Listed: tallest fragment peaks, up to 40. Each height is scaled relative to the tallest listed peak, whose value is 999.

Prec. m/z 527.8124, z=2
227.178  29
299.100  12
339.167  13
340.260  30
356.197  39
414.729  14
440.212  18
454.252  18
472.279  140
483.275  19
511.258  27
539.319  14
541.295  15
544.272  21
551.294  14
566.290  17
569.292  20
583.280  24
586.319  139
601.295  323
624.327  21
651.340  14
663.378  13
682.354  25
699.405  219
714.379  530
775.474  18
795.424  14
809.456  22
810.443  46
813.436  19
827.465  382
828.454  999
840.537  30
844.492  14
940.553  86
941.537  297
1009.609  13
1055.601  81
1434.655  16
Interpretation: LLEINPLDK [99%]
Modifications: none; Elemental formula: C48H83N11O15; Monoisotopic mass: 1053.6070 Da; Error: +3.1 ppm; Bond coverage: 5 of 8; Measured neutral mass: 1053.610 Da; Order not fixed by the main ion series: P6-K9
Peak annotations: b2+ (227.178), y7++ (414.729), y4+ (472.279), y5-NH3+ (569.292), y5+ (586.319), b6-NH3+ (663.378), y6+ (699.405), b7-H2O+ (775.474), y7-H2O+ (810.443), y7+ (828.454), y8+ (941.537)

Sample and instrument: Sample origin: Phytophthora nicotianae. Recorded for this sample: material: zoospore flagella membrane fraction; time: zoospore stage; medium: V8 liquid medium, then 2% water agar for 7 days, zoospores released in water; extract: membrane-enriched (Mem-PER), SDS-PAGE gel band in-gel tryptic digest. Proteins were proteolysed with trypsin. For these measurements the instrument was timsTOF Pro.